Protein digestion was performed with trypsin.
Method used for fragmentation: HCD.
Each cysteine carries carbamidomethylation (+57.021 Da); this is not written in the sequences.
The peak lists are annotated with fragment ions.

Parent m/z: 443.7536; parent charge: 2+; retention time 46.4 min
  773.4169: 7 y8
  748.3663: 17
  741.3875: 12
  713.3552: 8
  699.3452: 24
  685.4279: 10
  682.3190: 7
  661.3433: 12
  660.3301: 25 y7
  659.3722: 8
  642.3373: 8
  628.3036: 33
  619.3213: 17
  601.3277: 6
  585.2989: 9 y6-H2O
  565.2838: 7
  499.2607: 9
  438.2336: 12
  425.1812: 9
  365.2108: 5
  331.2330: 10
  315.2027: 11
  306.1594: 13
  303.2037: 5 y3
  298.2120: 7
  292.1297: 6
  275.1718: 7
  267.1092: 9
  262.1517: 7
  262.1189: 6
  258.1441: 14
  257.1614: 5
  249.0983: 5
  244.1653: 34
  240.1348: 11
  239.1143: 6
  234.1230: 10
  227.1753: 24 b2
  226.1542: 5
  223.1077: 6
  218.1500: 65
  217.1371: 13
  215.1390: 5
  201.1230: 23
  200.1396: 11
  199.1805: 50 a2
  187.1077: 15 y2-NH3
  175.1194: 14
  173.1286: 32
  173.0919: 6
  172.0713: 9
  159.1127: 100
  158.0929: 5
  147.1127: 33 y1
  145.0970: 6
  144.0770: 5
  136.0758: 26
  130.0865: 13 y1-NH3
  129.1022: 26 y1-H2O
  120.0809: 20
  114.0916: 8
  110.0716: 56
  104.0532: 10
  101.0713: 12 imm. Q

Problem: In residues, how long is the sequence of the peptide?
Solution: Number of residues: 9.

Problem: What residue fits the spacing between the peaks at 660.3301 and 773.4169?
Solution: The separation is 113.0868, consistent with leucine or isoleucine (L/I) at residue mass 113.0841.

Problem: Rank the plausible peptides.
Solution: LLGQGDVGK
Assignment confidence: 90%
Lower-ranked matches: IIQEQQK, probability 5%
The evidence is split between these peptides.